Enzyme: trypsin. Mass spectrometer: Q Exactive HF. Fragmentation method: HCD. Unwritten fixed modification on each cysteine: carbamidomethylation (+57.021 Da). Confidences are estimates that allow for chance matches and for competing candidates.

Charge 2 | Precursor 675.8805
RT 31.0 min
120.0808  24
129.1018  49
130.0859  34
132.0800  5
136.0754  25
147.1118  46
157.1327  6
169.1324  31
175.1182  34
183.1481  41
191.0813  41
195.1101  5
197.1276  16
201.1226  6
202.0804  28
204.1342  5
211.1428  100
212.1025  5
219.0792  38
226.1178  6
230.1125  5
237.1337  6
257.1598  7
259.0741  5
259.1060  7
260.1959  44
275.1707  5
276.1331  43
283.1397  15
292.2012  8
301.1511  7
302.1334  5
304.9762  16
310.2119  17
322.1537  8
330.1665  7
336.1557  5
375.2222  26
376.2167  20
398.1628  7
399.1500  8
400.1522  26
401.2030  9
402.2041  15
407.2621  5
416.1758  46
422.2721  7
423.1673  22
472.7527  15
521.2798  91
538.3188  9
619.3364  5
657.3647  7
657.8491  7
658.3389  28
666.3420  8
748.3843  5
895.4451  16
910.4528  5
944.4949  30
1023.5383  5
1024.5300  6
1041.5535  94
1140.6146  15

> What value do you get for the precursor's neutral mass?
1349.746 Da, calculated as (m/z − 1.00728) × 2.

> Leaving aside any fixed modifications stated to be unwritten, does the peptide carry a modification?
Nope.

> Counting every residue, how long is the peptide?
Its length is 12 residues.

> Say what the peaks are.
147.11 is y1 +K, 275.17 is y2 +Q, 376.22 is y3 +T, 748.38 is y6 +KED, 944.49 is y8 +PV, 472.75 is y8^2, 1041.55 is y9 +P, 521.28 is y9^2, 1140.61 is y10 +V, 619.34 is y11^2 +P, 211.14 is b2 +LP, 310.21 is b3 +V, 407.26 is b4 +P, 129.10 is y1-H2O, 130.09 is y1-NH3, 257.16 is y2-H2O, 1023.54 is y9-H2O, 1024.53 is y9-NH3, 292.20 is b3-H2O, 183.15 is a2, 169.13 is int PV-CO, 195.11 is int PP, 197.13 is int PV, 212.10 is int TQ-H2O, 230.11 is int TQ, 422.27 is int PPVK, 666.34 is int PPVKED

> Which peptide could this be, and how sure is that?
* LPVPPVKEDTQK - very high, 99%

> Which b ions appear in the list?
b2, b3 and b4.

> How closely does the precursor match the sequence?
We calculate m/z 675.8850, so the error is -6.7 ppm.

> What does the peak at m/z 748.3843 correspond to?
The peak at m/z 748.3843 comes from y6, that is, the last 6 residues (KEDTQK), charge 1+.